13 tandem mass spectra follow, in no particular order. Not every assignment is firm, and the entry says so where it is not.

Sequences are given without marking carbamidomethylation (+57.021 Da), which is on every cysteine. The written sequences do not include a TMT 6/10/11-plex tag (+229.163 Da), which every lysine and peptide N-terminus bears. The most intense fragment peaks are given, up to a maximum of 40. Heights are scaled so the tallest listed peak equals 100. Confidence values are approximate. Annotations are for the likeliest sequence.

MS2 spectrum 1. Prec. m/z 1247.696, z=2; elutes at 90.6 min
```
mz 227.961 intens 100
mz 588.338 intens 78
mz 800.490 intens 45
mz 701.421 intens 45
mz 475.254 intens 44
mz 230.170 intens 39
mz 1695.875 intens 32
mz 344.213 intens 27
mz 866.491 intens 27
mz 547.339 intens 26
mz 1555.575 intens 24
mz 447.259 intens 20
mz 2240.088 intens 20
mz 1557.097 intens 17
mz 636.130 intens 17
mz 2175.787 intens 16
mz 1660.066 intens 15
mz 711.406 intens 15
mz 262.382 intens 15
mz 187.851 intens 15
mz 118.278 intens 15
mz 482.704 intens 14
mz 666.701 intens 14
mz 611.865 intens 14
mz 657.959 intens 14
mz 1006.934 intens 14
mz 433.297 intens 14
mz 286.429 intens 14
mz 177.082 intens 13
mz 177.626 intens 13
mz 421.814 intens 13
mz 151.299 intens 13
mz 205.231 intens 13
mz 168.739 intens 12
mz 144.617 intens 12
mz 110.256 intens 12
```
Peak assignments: 230.170 is cleaved tag | 344.213 is b1 | 433.297 is y2 | 447.259 is a2 | 475.254 is b2 | 547.339 is y3 | 588.338 is b3 | 701.421 is b4 | 800.490 is b5 | 866.491 is y6
Potential peptides: {"NMIIVPEMTGSIIGVYNGK": "90%"}
Calculated monoisotopic mass: 2493.3741 Da; Intensity explained: 43%; Protein: 40S ribosomal protein S15 (RpS15, Q7JZW2)

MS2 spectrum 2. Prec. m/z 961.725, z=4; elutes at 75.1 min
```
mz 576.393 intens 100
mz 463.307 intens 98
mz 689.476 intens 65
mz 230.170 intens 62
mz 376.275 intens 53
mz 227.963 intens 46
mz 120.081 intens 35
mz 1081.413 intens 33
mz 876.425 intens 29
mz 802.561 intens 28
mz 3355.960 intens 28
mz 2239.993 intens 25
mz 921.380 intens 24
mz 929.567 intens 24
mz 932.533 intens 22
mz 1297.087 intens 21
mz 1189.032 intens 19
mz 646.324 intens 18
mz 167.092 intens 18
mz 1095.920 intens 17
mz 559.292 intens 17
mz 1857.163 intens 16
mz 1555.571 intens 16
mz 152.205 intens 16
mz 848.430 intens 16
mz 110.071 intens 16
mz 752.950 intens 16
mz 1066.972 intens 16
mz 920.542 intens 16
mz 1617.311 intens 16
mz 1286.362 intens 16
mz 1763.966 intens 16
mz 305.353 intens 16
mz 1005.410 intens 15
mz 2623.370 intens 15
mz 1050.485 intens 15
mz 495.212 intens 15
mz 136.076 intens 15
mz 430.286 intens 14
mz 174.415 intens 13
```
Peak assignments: 110.071 is imm. H | 120.081 is imm. F | 230.170 is cleaved tag | 376.275 is y1 | 463.307 is y2 | 559.292 is b3 | 576.393 is y3 | 646.324 is b4 | 689.476 is y4 | 802.561 is y5 | 921.380 is b6 | 1081.413 is b7 | 1297.087 is b22(2+)
Potential peptides: {"EAESCDCLQGFQLTHSLDGGTGSGM(+15.99)GTLLISK": "90%"}
Calculated monoisotopic mass: 3842.8531 Da; Intensity explained: 53%; Protein: GH12877p (betaTub56D-RA, E0R982)

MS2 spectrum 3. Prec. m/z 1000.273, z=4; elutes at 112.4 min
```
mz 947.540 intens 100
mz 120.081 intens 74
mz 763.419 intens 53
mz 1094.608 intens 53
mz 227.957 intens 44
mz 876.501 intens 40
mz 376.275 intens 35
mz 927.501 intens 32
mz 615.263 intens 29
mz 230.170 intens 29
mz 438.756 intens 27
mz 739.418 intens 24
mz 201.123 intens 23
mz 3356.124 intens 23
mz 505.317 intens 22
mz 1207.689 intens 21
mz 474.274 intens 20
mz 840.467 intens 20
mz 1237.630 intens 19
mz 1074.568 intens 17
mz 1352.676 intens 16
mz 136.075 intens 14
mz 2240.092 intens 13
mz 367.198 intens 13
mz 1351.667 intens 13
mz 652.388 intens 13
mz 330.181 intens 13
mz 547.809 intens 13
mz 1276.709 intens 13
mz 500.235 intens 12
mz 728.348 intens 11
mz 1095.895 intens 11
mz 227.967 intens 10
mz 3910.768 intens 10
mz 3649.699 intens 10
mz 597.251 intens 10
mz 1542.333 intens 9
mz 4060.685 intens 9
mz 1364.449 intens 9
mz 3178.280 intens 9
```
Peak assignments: 120.081 is imm. F | 136.075 is imm. Y | 201.123 is LS internal | 230.170 is cleaved tag | 376.275 is y1 | 500.235 is PSSLD internal | 505.317 is y2 | 615.263 is PSSLDD internal | 652.388 is y3 | 739.418 is y4 | 763.419 is b5 | 840.467 is y5 | 876.501 is b6 | 927.501 is y6 | 947.540 is b7 | 1074.568 is y7 | 1094.608 is b8 | 1207.689 is b9 | 1237.630 is y8 | 1276.709 is b10-18 | 1351.667 is y9 | 1352.676 is y22(2+)
Potential peptides: {"LFGSELAFLSLGDNIPSSLDDIINYFSTSFEK": "90%"}
Calculated monoisotopic mass: 3997.0654 Da; Intensity explained: 71%

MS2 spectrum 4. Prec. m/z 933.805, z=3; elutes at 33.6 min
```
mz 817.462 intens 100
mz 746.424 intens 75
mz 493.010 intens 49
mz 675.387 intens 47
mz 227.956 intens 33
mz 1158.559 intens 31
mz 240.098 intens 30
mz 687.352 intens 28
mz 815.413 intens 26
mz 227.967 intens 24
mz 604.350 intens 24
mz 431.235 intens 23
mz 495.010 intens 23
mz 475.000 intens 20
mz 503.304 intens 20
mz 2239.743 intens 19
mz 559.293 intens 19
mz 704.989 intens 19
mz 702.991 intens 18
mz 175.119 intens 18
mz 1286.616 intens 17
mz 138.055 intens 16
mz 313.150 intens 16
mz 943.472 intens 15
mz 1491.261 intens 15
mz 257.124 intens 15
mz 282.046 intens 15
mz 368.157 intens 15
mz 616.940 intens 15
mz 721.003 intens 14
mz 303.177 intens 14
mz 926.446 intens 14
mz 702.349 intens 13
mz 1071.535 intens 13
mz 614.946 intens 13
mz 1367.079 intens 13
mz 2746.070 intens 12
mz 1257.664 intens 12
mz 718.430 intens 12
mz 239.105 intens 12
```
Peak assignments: 175.119 is y1 | 257.124 is QQ internal | 303.177 is y2 | 313.150 is PSQ internal | 431.235 is y3 | 503.304 is b3 | 559.293 is y4 | 604.350 is b4 | 675.387 is b5 | 687.352 is y5 | 718.430 is a6 | 746.424 is b6 | 815.413 is y6 | 817.462 is b7 | 926.446 is y7-17 | 943.472 is y7 | 1071.535 is y8 | 1158.559 is y9 | 1257.664 is b11 | 1286.616 is y10
Potential peptides: {"TTATAAAPSQQQQQSQQQQQQQR": "99%"}
Calculated monoisotopic mass: 2798.3858 Da; Intensity explained: 58%; Protein: Cell death protein Grim (grim, Q24570)

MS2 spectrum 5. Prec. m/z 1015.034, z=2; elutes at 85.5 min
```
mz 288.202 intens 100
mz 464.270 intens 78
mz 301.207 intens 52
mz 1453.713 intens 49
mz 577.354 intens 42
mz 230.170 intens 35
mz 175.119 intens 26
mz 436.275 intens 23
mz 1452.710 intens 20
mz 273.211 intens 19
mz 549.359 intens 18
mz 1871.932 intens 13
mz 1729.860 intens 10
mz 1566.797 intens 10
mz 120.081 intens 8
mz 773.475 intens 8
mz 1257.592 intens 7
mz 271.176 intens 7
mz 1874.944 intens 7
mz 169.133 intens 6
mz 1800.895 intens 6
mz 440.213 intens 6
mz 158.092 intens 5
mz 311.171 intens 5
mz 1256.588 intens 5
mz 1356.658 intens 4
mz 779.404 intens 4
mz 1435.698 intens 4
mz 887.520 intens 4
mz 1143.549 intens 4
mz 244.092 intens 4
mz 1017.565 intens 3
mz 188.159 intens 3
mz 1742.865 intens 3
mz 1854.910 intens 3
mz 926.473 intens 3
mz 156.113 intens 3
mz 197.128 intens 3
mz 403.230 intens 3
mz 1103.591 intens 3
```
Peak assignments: 120.081 is imm. F | 158.092 is y1-17 | 169.133 is PV-28 internal | 175.119 is y1 | 197.128 is PV internal | 230.170 is cleaved tag | 244.092 is NE internal | 271.176 is y2-17 | 273.211 is a1 | 288.202 is y2 | 301.207 is b1 | 311.171 is PVN internal | 403.230 is y3 | 436.275 is a2 | 440.213 is PVNE internal | 464.270 is b2 | 549.359 is a3 | 577.354 is b3 | 773.475 is b5 | 779.404 is y7 | 887.520 is b6 | 926.473 is y8 | 1103.591 is b8 | 1256.588 is y11 | 1257.592 is y11 M+1 | 1452.710 is y13
Potential peptides: {"AYLPVNESFGFTADLR": "99%"}
Calculated monoisotopic mass: 2028.0519 Da; Intensity explained: 80%; Protein: Eukaryotic translation elongation factor 2 (eEF2, P13060)

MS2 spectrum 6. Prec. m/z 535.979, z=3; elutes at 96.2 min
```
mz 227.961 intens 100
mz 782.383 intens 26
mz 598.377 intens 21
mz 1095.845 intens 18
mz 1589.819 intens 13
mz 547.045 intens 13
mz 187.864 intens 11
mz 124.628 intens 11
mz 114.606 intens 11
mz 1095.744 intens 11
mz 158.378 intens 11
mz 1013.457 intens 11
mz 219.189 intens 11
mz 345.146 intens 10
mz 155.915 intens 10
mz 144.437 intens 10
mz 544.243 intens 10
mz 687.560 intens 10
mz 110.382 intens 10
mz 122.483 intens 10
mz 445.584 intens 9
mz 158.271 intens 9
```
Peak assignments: 598.377 is b4 | 782.383 is y6
Potential peptides: {"IPASILAEFYPR": "60%"}

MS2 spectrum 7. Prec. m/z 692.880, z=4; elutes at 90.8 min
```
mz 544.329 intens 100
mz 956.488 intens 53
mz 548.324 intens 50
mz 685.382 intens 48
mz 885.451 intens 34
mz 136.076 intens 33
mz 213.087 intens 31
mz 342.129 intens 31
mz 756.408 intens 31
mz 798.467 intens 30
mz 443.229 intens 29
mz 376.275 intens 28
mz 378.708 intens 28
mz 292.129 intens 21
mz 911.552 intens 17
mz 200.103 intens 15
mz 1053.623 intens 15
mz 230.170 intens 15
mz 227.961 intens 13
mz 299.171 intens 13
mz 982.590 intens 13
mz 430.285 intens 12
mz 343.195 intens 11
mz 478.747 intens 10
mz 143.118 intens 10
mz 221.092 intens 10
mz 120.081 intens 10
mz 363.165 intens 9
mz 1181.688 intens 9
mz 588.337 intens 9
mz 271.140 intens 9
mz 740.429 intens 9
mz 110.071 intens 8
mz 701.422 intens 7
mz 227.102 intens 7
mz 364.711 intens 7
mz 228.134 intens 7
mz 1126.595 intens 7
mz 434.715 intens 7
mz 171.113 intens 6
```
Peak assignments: 110.071 is imm. H | 136.076 is imm. Y | 143.118 is AV-28 internal | 171.113 is AV internal | 200.103 is QA internal | 213.087 is PD internal | 221.092 is YG internal | 228.134 is IN internal | 230.170 is cleaved tag | 271.140 is QAA internal | 292.129 is AYG internal | 299.171 is AVQ internal | 342.129 is PDE internal | 343.195 is y4(2+) | 363.165 is AYGA internal | 376.275 is y1 | 430.285 is b2 | 544.329 is b3 | 548.324 is y3 | 685.382 is y4 | 740.429 is y13(2+) | 756.408 is b5 | 798.467 is y5 | 885.451 is b6 | 911.552 is y6 | 956.488 is b7 | 982.590 is y7 | 1053.623 is y8 | 1126.595 is b9 | 1181.688 is y9
Potential peptides: {"SINPDEAVAYGAAVQAAILHGDK": "99%"}
Calculated monoisotopic mass: 2767.4910 Da; Intensity explained: 84%

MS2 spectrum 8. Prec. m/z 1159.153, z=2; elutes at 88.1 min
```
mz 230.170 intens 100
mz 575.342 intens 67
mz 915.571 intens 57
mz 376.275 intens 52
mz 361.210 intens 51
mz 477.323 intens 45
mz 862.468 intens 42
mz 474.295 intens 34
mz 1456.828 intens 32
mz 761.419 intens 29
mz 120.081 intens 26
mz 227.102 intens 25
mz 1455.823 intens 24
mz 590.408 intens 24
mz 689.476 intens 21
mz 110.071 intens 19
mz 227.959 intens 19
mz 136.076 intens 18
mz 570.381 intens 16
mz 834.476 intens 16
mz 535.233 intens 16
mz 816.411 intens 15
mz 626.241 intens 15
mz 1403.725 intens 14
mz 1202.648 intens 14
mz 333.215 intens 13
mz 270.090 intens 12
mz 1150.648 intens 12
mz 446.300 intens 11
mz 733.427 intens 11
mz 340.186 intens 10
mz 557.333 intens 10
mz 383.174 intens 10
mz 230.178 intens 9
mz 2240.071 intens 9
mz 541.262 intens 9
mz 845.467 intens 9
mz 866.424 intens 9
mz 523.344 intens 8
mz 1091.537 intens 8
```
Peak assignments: 227.102 is PE internal | 230.170 is cleaved tag | 333.215 is a1 | 340.186 is PLE internal | 361.210 is b1 | 376.275 is y1 | 446.300 is a2 | 474.295 is b2 | 477.323 is y2 | 541.262 is PLESN internal | 557.333 is b3-18 | 575.342 is b3 | 590.408 is y3 | 689.476 is y4 | 733.427 is a4 | 761.419 is b4 | 834.476 is a5 | 862.468 is b5 | 915.571 is y6 | 1455.823 is y11 | 1456.828 is y11 M+1
Potential peptides: {"MLTWTPLESNPEVLTK": "99%"}
Calculated monoisotopic mass: 2316.2805 Da; Intensity explained: 73%; Protein: Ubiquitin carboxyl-terminal hydrolase (Uch, P35122)

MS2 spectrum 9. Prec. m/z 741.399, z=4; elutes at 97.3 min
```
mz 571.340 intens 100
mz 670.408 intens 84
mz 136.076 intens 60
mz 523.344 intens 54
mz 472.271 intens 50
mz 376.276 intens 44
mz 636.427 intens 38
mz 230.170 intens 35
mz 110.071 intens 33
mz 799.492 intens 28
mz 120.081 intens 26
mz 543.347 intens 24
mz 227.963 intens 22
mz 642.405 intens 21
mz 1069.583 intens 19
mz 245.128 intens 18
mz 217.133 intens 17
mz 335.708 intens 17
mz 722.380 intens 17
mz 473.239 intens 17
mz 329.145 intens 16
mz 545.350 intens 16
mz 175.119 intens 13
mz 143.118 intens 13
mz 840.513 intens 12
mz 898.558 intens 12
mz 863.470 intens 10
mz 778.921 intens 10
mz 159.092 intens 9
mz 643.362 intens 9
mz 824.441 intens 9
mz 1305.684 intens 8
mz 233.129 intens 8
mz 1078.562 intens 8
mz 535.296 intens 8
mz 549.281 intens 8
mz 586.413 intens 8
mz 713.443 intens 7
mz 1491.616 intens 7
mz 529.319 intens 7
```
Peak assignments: 120.081 is imm. F | 136.076 is imm. Y | 217.133 is PF-28 internal | 230.170 is cleaved tag | 245.128 is PF internal | 329.145 is VND internal | 376.276 is y1 | 472.271 is b3 | 473.239 is DPFI internal | 523.344 is y2 | 543.347 is a4 | 571.340 is b4 | 636.427 is y3 | 670.408 is b5 | 799.492 is y4 | 840.513 is b7 | 898.558 is y5 | 1069.583 is b9 | 1305.684 is y8-17
Potential peptides: {"GANVVAVNDPFIDVNYM(+15.99)VYLFK": "90%"}
Calculated monoisotopic mass: 2961.5716 Da; Intensity explained: 72%; Protein: Glyceraldehyde-3-phosphate dehydrogenase 2 (Gapdh2, P07487)

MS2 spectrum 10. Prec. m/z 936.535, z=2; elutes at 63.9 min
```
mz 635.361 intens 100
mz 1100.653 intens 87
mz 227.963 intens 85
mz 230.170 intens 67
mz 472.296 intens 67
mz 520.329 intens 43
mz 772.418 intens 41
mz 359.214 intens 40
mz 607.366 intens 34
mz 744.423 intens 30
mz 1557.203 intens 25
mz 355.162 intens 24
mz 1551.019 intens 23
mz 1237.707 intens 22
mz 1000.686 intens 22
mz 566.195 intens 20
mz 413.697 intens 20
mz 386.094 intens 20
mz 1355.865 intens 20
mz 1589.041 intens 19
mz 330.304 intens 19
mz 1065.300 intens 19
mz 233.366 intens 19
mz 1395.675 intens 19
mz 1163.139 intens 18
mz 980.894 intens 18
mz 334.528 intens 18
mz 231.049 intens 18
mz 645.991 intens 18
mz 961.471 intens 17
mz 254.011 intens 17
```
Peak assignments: 230.170 is cleaved tag | 355.162 is PEQ internal | 359.214 is b1 | 472.296 is b2 | 520.329 is y3 | 607.366 is a3 | 635.361 is b3 | 744.423 is a4 | 772.418 is b4 | 1100.653 is y8 | 1237.707 is y9
Potential peptides: {"ELYHPEQLISGK": "90%"}
Calculated monoisotopic mass: 1871.0558 Da; Intensity explained: 55%; Protein: Tubulin alpha-4 chain (alphaTub67C, P06606)

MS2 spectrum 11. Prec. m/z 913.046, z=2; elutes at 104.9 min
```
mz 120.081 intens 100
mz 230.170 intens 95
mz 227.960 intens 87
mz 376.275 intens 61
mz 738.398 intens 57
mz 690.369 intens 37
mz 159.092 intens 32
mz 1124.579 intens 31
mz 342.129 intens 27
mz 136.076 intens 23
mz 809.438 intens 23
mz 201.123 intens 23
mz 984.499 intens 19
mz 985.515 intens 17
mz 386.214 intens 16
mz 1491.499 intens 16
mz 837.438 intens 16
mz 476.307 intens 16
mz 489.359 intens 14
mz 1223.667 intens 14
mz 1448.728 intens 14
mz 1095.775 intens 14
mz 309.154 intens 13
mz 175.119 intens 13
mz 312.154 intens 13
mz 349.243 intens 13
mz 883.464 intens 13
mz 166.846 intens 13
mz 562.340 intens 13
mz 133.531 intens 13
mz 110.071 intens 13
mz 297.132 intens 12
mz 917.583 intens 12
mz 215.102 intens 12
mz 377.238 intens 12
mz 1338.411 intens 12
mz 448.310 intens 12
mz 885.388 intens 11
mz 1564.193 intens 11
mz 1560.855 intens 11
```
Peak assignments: 120.081 is imm. F | 230.170 is cleaved tag | 349.243 is a1 | 376.275 is y1 | 377.238 is b1 | 448.310 is a2 | 476.307 is b2 | 489.359 is y2 | 738.398 is b4 | 809.438 is b5 | 917.583 is y6 | 1124.579 is b8
Potential peptides: {"FVFDAVTDVIIK": "99%"}
Calculated monoisotopic mass: 1824.0803 Da; Intensity explained: 46%; Protein: G protein alpha i subunit (Galphai, P20353)

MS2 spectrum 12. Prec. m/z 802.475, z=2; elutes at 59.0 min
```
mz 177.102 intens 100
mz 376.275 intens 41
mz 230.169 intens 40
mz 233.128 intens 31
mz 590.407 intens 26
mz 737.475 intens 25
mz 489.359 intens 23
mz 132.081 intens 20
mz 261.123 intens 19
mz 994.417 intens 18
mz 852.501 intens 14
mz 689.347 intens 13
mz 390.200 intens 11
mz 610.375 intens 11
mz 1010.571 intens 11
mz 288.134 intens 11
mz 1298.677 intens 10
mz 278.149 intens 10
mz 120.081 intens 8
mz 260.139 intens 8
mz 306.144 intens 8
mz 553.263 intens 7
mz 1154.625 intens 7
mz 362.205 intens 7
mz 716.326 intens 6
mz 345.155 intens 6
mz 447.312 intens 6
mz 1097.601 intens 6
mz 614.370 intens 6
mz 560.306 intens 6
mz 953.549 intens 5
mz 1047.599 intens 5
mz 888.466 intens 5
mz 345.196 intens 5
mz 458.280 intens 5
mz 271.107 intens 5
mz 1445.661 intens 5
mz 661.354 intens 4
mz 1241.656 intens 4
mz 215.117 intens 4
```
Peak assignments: 230.169 is cleaved tag | 345.196 is b1 | 376.275 is y1 | 458.280 is b2 | 614.370 is b4 | 1010.571 is b8-17 | 1047.599 is y9 | 1154.625 is b10-17
Potential peptides: {"DLVGIAQTGSGK": "90%"}
Calculated monoisotopic mass: 1602.9347 Da; Intensity explained: 21%; Protein: RNA helicase (mahe, Q9W3M7)

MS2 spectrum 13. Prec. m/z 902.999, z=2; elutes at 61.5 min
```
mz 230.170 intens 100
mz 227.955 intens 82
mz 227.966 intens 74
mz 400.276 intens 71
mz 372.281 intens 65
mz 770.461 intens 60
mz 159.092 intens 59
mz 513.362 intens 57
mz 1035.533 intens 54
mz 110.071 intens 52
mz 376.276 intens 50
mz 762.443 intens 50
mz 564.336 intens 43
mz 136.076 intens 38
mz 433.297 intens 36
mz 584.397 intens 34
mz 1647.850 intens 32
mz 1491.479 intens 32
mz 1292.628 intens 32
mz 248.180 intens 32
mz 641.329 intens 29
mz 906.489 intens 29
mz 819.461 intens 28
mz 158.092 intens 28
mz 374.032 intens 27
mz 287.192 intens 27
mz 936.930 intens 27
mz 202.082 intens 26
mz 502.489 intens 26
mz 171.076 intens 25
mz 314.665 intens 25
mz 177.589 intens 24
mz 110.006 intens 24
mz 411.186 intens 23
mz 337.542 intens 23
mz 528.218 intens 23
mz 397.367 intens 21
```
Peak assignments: 230.170 is cleaved tag | 287.192 is b1 | 372.281 is a2 | 376.276 is y1 | 400.276 is b2 | 433.297 is y2 | 513.362 is b3 | 564.336 is y3 | 584.397 is b4 | 762.443 is y5 | 770.461 is b6 | 819.461 is y6 | 906.489 is y7 | 1035.533 is y8 | 1292.628 is y11
Potential peptides: {"GILAADESGPTMGK": "99%"}
Calculated monoisotopic mass: 1803.9806 Da; Intensity explained: 49%

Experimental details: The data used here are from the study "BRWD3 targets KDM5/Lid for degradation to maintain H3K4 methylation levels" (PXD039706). Source organism: Drosophila melanogaster. Experimental condition: material: embryos; time: 18-24 h after egg laying; extract: anti-HA immunoprecipitation; mixed conditions: BRWD3-HA IP and Oregon-R control IP, 3 replicates each. Proteins were cut into peptides with trypsin. The mass spectrometer used was Orbitrap Fusion, with HCD as the fragmentation method.